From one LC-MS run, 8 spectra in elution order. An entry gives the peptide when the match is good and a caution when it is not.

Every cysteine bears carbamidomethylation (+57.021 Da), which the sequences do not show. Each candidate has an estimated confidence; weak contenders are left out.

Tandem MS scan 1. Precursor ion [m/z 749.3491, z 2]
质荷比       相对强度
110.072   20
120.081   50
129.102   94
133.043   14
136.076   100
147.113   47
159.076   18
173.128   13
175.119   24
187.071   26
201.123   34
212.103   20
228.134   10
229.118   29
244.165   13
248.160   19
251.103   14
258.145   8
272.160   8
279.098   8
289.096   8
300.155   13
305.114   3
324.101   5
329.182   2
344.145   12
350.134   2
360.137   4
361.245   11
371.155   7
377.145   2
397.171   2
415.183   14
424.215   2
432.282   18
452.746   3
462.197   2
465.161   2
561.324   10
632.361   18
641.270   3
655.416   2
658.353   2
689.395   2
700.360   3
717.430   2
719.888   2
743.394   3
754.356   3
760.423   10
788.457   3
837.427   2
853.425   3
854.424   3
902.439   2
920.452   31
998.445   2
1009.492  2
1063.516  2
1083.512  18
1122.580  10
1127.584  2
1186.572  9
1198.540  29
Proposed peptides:
1. ADIDYCQAEALTK (0.75)
What each peak is: y1-H2O 129.10 | Imm-C(cam) 133.04 | Imm-Y 136.08 | y1 147.11 | a2 159.08 | b2 187.07 | internal DI-CO 201.12 | internal DI 229.12 | y2 248.16 | internal DY-CO 251.10 | a3 272.16 | internal DY 279.10 | internal CQ 289.10 | b3 300.16 | internal YC 324.10 | internal DID 344.15 | internal CQA 360.14 | y3 361.25 | b4-H2O 397.17 | b4 415.18 | y4 432.28 | y5 561.32 | y6 632.36 | y7-NH3 743.39 | y7 760.42 | y8-H2O 902.44 | y8 920.45 | y9 1083.51 | y10 1198.54

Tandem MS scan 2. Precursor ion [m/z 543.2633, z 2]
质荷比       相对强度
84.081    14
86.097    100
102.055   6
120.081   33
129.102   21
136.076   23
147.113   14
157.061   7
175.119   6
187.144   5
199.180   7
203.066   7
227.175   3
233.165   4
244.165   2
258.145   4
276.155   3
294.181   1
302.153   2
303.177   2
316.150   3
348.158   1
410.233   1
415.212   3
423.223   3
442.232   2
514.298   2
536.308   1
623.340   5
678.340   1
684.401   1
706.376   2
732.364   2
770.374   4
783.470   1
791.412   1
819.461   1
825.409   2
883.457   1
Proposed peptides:
1. SDLM(ox)SLFEK (0.75)
What each peak is: Imm-K-NH3 84.08 | Imm-L/I 86.10 | Imm-E 102.06 | Imm-F 120.08 | y1-H2O 129.10 | y1 147.11 | b2 203.07 | y2-H2O 258.15 | y2 276.16 | b3 316.15 | internal LM(ox)S 348.16 | y7-CH4SO++ 410.23 | y3 423.22 | y7++ 442.23 | y4 536.31 | y5 623.34 | y6-CH4SO 706.38 | y6 770.37 | y7-CH4SO 819.46 | y7 883.46

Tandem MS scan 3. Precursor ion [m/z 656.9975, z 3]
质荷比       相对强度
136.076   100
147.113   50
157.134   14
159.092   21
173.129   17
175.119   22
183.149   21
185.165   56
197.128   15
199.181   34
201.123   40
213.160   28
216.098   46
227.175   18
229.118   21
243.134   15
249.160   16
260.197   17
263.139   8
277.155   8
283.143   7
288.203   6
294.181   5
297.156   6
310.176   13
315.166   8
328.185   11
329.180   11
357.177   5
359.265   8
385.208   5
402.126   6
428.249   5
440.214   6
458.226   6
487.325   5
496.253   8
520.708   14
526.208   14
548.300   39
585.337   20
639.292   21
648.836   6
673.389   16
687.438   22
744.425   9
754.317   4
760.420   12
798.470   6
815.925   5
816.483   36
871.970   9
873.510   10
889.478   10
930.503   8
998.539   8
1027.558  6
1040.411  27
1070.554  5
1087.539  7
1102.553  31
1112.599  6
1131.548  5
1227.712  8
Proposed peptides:
1. AGMHELN(deam)GNDIESIQVLK (0.98)
Cleavages seen: 10 of 17
What each peak is: y1 147.11 | y2 260.20 | internal SIQ 329.18 | y3 359.27 | internal N(deam)GND 402.13 | internal SIQV 428.25 | internal ESIQ 458.23 | y4 487.33 | b10++ 520.71 | b5 526.21 | b6 639.29 | y6 687.44 | b7 754.32 | y7-H2O 798.47 | y7 816.48 | y9-NH3 1027.56 | b10 1040.41

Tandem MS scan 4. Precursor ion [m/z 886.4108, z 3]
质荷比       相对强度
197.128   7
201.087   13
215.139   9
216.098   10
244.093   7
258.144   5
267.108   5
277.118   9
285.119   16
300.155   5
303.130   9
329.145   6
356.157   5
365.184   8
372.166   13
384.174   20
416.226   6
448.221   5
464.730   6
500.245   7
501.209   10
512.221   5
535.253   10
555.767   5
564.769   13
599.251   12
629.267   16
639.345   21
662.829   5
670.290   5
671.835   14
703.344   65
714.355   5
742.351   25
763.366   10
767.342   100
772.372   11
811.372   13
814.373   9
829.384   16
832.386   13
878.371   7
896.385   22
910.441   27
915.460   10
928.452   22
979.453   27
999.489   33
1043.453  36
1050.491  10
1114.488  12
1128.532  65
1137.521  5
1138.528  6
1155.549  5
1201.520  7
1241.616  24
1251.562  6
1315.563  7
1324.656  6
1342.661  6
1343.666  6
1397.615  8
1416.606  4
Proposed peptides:
1. AYHEQLSVAEITNSAFEPASMM(diox)AK (0.45)
2. AYHEQLSVAEITNSAFEPASM(diox)MAK (0.25)
3. AYHEQLSVAEITNSAFEPSSMM(ox)AK (0.20)
What each peak is (top candidate): internal IT-H2O 197.13 | internal AE 201.09 | internal IT 215.14 | internal TN 216.10 | internal SVA 258.14 | internal HE 267.11 | internal FE 277.12 | internal TNS-H2O 285.12 | internal VAE 300.16 | internal TNS 303.13 | b3 372.17 | y7++ 384.17 | b8++ 464.73 | b9++ 500.25 | b4 501.21 | y4 512.22 | b10-H2O++ 555.77 | b10++ 564.77 | y5 599.25 | b5 629.27 | b12-H2O++ 662.83 | y6 670.29 | b12++ 671.84 | a6 714.36 | b6 742.35 | b14-H2O++ 763.37 | y7 767.34 | b14++ 772.37 | b7-H2O 811.37 | b7 829.38 | y8-H2O 878.37 | y8 896.39 | b8-H2O 910.44 | b8 928.45 | b9 999.49 | y9 1043.45 | y10 1114.49 | b10 1128.53 | y11 1201.52 | b11 1241.62 | y12 1315.56 | b12-H2O 1324.66 | b12 1342.66 | b12 isotope 1343.67 | y13 1416.61

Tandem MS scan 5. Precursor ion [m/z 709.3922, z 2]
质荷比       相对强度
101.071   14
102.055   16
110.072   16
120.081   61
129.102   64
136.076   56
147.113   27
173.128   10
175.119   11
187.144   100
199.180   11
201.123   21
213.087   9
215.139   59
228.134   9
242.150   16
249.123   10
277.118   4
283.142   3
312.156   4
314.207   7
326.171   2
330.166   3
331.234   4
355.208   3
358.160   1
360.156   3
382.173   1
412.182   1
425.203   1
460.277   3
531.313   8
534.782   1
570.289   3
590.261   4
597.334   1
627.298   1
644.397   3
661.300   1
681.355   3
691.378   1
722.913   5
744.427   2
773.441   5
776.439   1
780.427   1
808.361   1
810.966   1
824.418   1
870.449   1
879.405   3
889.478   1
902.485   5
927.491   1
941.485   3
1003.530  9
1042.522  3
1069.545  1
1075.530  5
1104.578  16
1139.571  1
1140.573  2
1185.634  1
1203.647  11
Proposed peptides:
1. TIVTTEEIAEIAK (0.75)
What each peak is: Imm-E 102.06 | y1-H2O 129.10 | y1 147.11 | a2 187.14 | y2-NH3 201.12 | b2 215.14 | b3 314.21 | y3 331.23 | y4 460.28 | y5 531.31 | y6 644.40 | y7 773.44 | y8 902.49 | y9 1003.53 | b10-H2O 1069.55 | y10 1104.58 | y11-H2O 1185.63 | y11 1203.65

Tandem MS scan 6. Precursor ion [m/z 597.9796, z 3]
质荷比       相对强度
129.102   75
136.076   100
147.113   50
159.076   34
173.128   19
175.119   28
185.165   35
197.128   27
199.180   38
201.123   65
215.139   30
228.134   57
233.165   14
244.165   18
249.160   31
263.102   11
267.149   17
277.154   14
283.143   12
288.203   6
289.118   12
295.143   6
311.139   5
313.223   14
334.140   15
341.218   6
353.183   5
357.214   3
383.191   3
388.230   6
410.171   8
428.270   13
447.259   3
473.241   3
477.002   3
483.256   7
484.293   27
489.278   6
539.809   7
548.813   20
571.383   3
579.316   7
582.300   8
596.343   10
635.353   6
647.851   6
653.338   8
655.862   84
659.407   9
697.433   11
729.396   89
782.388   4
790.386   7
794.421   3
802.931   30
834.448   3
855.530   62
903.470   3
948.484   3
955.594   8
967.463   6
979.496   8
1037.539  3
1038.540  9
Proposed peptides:
1. DAFFDVENRPVIVGGR selected as M+1 (0.95)
Cleavages seen: 8 of 15
What each peak is: a2 159.08 | y1 175.12 | b3 334.14 | y4 388.23 | internal FFD 410.17 | y9++ 484.29 | y10-H2O++ 539.81 | y10++ 548.81 | y12++ 655.86 | y7 697.43 | y13++ 729.40 | y14-NH3++ 794.42 | y14++ 802.93

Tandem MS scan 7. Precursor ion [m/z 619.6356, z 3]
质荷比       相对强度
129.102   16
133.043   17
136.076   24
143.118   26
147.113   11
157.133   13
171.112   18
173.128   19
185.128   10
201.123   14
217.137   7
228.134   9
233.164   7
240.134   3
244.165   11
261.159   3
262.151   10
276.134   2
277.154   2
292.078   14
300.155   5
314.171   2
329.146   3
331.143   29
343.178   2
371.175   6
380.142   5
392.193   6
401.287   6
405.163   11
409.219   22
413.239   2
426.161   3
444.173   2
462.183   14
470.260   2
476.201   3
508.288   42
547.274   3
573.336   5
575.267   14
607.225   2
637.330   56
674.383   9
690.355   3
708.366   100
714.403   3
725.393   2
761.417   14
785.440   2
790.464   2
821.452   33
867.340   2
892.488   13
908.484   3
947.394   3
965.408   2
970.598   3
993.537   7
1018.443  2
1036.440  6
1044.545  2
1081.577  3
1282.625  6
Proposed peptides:
1. AVCMISN(deam)STAIAEVFSR (0.95)
Cleavages seen: 12 of 16
What each peak is: Imm-C(cam) 133.04 | a2 143.12 | internal AI-CO 157.13 | b2 171.11 | internal IS-CO 173.13 | internal AI 185.13 | internal IS 201.12 | y2 262.15 | internal CM 292.08 | internal AEV 300.16 | internal IAE 314.17 | b3 331.14 | y3-NH3 392.19 | internal CMI 405.16 | y3 409.22 | internal IAEV 413.24 | b4-H2O 444.17 | b4 462.18 | y4 508.29 | a5 547.27 | b5 575.27 | y5 637.33 | y6-H2O 690.36 | y6 708.37 | y7 821.45 | y8 892.49 | b9-H2O 947.39 | b9 965.41 | y9 993.54 | b10 1036.44 | y12 1282.63

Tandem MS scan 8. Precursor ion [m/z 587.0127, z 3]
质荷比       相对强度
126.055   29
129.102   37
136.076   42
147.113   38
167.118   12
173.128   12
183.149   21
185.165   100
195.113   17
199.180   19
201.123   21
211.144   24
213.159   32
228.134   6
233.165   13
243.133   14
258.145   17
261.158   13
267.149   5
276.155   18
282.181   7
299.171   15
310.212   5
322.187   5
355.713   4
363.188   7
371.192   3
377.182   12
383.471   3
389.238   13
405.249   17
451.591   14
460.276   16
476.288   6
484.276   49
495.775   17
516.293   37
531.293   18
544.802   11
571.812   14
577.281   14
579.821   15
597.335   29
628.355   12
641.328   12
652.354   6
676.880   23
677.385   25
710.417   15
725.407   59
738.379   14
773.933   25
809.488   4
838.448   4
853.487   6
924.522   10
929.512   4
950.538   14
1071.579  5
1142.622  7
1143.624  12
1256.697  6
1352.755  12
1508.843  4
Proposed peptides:
1. LVPPPLAFDVLHAIEK (0.75)
What each peak is: y1-H2O 129.10 | y1 147.11 | internal PP-CO 167.12 | internal PL-CO 183.15 | a2 185.17 | internal PP 195.11 | internal PL 211.14 | b2 213.16 | internal IE 243.13 | y2-H2O 258.15 | y2 276.16 | internal PLA 282.18 | y5++ 299.17 | b3 310.21 | internal LHA 322.19 | y6++ 355.71 | y3 389.24 | y7++ 405.25 | y4 460.28 | internal PPPLA 476.29 | y14+++ 516.29 | y10++ 571.81 | y5 597.34 | y11++ 628.36 | internal PPLAFD 641.33 | y12++ 676.88 | y12++ isotope 677.39 | y6 710.42 | y13++ 725.41 | y14++ 773.93 | y7 809.49 | y8 924.52 | b9 950.54 | y9 1071.58 | y10 1142.62 | y12 1352.76

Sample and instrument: Protease: trypsin. Instrument = Q Exactive HF.